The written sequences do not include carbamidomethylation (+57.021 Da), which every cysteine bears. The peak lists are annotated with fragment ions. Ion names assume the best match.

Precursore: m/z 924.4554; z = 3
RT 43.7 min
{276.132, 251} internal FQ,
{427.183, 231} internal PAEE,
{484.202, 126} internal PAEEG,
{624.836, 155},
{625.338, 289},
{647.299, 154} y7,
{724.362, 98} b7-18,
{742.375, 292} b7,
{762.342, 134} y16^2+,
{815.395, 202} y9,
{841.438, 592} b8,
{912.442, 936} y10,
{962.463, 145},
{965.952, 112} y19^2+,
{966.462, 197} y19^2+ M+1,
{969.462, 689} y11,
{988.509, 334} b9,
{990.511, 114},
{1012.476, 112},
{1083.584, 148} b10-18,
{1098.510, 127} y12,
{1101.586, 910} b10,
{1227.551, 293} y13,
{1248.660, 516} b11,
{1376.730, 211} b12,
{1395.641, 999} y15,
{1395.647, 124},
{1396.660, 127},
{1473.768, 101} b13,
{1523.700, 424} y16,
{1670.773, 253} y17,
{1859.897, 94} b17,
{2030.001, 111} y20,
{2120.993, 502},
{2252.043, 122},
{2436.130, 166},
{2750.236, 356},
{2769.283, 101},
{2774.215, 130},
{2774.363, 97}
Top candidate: QDIQGTVVFIFQPAEEGPPAGEEGGAK 99%
Monoisotopic mass: 2770.3450 Da; Matched intensity: 77%; Bonds covered: 13 of 26; From protein: N-acyl-L-amino acid amidohydrolase (CCNA_02540, A0A0H3C9C6); Protein's organism: Caulobacter vibrioides; Observed mass: 2770.344 Da

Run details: Source organism: Caulobacter vibrioides NA1000. Experimental condition: strain: NA1000; material: whole cells. Protease: trypsin. Instrument | timsTOF Pro.